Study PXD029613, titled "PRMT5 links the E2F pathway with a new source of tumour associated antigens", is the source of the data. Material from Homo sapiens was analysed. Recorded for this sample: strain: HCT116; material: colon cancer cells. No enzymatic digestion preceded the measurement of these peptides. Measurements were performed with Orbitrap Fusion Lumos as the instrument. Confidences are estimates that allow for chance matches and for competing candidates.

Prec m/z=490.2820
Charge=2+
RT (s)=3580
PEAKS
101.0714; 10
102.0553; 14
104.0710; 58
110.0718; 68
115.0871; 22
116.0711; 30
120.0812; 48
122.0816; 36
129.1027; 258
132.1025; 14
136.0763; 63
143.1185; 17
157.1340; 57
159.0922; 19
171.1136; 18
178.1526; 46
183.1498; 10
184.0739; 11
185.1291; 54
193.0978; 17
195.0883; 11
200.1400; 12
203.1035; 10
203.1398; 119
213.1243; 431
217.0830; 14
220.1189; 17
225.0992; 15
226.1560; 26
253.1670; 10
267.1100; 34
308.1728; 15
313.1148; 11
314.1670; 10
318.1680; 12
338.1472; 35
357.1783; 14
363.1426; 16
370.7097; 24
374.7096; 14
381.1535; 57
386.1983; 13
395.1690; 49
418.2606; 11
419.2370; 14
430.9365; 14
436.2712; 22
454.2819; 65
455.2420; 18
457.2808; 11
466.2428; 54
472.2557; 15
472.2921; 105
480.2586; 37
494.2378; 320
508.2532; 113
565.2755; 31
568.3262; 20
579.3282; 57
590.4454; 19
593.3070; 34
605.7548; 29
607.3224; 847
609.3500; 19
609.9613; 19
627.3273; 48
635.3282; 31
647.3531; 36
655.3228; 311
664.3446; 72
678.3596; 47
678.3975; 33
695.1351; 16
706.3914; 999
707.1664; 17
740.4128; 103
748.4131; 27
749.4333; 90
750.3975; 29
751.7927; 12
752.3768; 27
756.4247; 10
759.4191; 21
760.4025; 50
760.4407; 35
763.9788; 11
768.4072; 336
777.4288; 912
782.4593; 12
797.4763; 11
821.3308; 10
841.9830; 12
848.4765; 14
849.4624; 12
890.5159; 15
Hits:
1) HENIIVAIA - high
Molecular formula: C44H74N12O13
Precursor mass error: -0.4 ppm
Matched intensity: 54%
Bonds covered: 7 of 8
Source protein: C-Maf-inducing protein (CMIP, Q8IY22)
Position in protein: 222-230
Precursor neutral mass: 978.549 Da
Order not shown by the fragments: H1-E2
Assignments: 102.0553: E immonium; 110.0718: H immonium; 143.1185: internal VA-CO; 171.1136: internal VA; 185.1291: y2-H2O; 203.1398: y2; 267.1100: b2; 357.1783: internal ENI; 363.1426: b3-H2O; 381.1535: b3; 466.2428: a4; 494.2378: b4; 579.3282: a5; 607.3224: b5; 678.3975: a6; 706.3914: b6; 749.4333: a7; 759.4191: b7-H2O; 760.4025: b7-NH3; 777.4288: b7; 890.5159: b8